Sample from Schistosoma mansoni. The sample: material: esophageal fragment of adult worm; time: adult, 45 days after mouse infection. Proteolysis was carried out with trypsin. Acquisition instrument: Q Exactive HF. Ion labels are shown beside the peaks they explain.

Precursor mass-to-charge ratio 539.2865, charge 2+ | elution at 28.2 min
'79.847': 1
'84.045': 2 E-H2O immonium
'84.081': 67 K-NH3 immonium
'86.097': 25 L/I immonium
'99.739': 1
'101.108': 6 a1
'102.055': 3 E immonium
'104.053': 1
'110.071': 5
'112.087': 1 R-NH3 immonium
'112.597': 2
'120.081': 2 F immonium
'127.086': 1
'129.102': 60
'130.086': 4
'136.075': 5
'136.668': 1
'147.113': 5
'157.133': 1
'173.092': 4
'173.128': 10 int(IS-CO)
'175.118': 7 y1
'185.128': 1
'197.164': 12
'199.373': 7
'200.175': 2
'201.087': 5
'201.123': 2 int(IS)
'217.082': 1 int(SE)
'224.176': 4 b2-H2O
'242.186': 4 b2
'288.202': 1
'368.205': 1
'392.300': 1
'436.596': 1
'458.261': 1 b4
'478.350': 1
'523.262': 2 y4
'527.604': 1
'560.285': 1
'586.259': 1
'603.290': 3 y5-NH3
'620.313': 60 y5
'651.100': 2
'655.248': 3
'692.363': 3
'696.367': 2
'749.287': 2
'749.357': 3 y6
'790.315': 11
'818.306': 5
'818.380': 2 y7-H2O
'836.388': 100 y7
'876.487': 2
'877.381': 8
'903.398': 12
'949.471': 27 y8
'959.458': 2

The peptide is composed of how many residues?
Peptide length = 9 residues.

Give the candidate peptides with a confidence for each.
{"KISEPFSNR": "99%"}